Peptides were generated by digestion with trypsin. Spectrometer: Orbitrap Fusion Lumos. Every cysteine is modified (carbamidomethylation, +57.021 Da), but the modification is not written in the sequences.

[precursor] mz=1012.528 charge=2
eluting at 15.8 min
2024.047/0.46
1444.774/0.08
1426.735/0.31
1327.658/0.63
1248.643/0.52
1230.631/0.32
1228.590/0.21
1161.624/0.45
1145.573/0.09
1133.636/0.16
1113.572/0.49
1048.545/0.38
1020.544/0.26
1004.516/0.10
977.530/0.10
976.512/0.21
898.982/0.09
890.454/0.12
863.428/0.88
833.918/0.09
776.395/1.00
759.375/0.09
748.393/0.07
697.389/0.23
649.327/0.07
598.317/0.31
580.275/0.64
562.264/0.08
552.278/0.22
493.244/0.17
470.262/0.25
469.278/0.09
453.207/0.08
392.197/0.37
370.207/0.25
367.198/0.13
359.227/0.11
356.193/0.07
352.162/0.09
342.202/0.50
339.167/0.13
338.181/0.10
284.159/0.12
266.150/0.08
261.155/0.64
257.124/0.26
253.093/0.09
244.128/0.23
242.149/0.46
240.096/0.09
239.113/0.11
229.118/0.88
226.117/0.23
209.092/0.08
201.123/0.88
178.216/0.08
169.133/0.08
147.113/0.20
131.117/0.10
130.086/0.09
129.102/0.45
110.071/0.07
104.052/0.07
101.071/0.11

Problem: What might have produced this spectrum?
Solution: DILQQVVDHLSPVSTMNK
Assignment confidence: secure

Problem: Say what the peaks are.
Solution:
| m/z | ion |
|---|---|
| 101.071 | imm Q |
| 104.052 | imm M |
| 110.071 | imm H |
| 129.102 | y_1-H2O |
| 130.086 | y_1-NH3 |
| 147.113 | y_1 |
| 201.123 | a_2 |
| 229.118 | b_2 |
| 242.149 | internal-LQ |
| 244.128 | y_2-NH3 |
| 253.093 | internal-DH |
| 257.124 | internal-QQ |
| 261.155 | y_2 |
| 266.150 | internal-SPV-H2O |
| 284.159 | internal-SPV |
| 338.181 | internal-HLS |
| 342.202 | b_3 |
| 352.162 | internal-VDH |
| 356.193 | internal-QQV |
| 370.207 | internal-LQQ |
| 392.197 | y_3 |
| 453.207 | internal-DHLS |
| 469.278 | internal-LQQV |
| 470.262 | b_4 |
| 493.244 | y_4 |
| 562.264 | y_5-H2O |
| 580.275 | y_5 |
| 598.317 | b_5 |
| 697.389 | b_6 |
| 759.375 | y_7-NH3 |
| 776.395 | y_7 |
| 863.428 | y_8 |
| 976.512 | y_9 |
| 1020.544 | a_9 |
| 1048.545 | b_9 |
| 1113.572 | y_10 |
| 1133.636 | a_10 |
| 1161.624 | b_10 |
| 1228.590 | y_11 |
| 1230.631 | b_11-H2O |
| 1248.643 | b_11 |
| 1327.658 | y_12 |
| 1426.735 | y_13 |
| 1444.774 | b_13 |
| 2024.047 | precursor |

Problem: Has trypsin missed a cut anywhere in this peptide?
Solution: No.

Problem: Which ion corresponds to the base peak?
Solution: The ion observed at m/z 776.395 is y_7. It represents the last 7 residues (PVSTMNK), charge 1+.

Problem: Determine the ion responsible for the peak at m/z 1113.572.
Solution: m/z 1113.572 = y_10; the last 10 residues (HLSPVSTMNK), charge 1+.